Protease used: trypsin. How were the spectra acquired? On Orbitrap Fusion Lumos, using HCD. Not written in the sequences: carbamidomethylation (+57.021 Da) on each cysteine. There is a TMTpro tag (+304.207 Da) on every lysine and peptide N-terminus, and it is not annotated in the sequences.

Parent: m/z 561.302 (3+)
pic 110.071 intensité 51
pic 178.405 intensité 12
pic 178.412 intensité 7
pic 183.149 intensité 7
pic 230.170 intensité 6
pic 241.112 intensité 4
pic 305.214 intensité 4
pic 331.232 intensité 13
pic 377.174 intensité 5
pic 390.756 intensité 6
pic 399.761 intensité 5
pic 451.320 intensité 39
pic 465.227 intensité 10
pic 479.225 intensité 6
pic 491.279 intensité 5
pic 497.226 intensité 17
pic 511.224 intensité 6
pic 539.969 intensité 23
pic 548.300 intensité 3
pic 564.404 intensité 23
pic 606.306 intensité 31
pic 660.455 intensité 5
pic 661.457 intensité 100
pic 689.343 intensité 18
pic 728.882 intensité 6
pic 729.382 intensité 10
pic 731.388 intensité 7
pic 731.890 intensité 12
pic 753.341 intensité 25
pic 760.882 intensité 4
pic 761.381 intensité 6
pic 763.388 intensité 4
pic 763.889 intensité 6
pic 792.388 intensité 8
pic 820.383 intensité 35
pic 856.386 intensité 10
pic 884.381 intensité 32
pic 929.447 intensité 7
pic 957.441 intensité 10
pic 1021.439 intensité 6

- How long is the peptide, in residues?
  A total of 9 residues.

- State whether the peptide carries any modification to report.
  Yes, it carries oxidation on M4.

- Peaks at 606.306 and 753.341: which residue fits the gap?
  Peak-to-peak difference 147.035; matches methionine (M) with oxidation, residue mass 147.035.

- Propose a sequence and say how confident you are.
  GEDM(ox)MHPLK
How sure: almost certain

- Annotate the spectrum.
  451.32 (y1 +K), 564.40 (y2 +L), 661.46 (y3 +P), 331.23 (y3++), 399.76 (y4++ +H), 491.28 (b2 +GE), 606.31 (b3 +D), 753.34 (b4 +M(ox)), 884.38 (b5 +M), 1021.44 (b6 +H), 511.22 (b6++), 689.34 (b4-CH4SO), 820.38 (b5-CH4SO), 957.44 (b6-CH4SO), 856.39 (a5), 539.97 (precursor-CH4SO+++), 110.07 (immonium H), 305.21 (tag ion)

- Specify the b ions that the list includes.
  b2, b3, b4, b5 and b6.

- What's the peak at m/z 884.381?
  m/z 884.381 is labelled b5, which refers to the first 5 residues (GEDMM), charge 1+.

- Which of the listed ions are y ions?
  y1, y2, y3 and y4.